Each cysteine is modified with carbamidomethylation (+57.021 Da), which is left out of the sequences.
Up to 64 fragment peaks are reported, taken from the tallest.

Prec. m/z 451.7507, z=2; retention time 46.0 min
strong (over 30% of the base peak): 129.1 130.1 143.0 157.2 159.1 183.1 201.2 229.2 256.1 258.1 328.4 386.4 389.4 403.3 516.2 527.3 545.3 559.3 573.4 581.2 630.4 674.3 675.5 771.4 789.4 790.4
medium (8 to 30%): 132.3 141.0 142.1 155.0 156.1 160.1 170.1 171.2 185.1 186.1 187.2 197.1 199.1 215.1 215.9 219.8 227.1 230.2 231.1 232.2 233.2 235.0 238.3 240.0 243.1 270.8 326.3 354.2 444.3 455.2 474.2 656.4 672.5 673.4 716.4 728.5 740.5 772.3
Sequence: LDTGLLDR
ID confidence: 0.99
Modified residues: none | Calculated mass: 901.4869 Da | Precursor error: -0.1 ppm | Intensity explained: 29% | Cleavages seen: 6 of 7 | Precursor neutral mass: 901.487 Da
Assigned peaks: 403.3: y_3, 516.2: y_4, 573.4: y_5, 674.3: y_6, 789.4: y_7, 229.2: b_2, 728.5: b_7, 157.2: y_1-H2O, 656.4: y_6-H2O, 201.2: a_2, 790.4: y_7 13C

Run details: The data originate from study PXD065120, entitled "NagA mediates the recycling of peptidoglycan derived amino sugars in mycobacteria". Species of origin: Mycolicibacterium smegmatis. Digestion: trypsin. Acquisition instrument: Orbitrap Fusion. Fragment tolerance: 0.5 m/z.